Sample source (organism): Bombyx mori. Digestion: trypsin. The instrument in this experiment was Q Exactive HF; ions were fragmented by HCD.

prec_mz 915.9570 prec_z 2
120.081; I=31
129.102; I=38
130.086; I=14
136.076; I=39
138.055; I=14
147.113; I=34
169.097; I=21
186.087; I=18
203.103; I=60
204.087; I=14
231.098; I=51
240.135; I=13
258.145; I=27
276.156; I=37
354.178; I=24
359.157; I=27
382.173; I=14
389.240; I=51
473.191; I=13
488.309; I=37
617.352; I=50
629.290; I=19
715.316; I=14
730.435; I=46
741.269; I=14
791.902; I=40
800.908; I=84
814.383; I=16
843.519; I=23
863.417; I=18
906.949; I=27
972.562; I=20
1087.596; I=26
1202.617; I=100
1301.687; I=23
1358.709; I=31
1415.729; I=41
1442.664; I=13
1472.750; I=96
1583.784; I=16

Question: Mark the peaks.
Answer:
- 147.113: y1
- 276.156: y2
- 389.240: y3
- 488.309: y4
- 617.352: y5
- 730.435: y6
- 843.519: y7
- 972.562: y8
- 1087.596: y9
- 1202.617: y10
- 1301.687: y11
- 1358.709: y12
- 1415.729: y13
- 1472.750: y14
- 800.908: y15++
- 231.098: b2
- 359.157: b3
- 629.290: b7
- 1442.664: b14
- 129.102: y1-H2O
- 130.086: y1-NH3
- 258.145: y2-H2O
- 1583.784: y15-NH3
- 791.902: y15-H2O++
- 203.103: a2
- 906.949: precursor-H2O++
- 186.087: internal-QG
- 473.191: internal-DDEI

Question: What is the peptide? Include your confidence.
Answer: TEQGGGVDDEIIEVIEK
Estimated probability: 0.99

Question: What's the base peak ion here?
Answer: Ion y10 is the peak at m/z 1202.617: the last 10 residues (DDEIIEVIEK), charge 1+.

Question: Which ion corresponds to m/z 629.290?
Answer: At m/z 629.290 the ion is b7, which denotes the first 7 residues (TEQGGGV), charge 1+.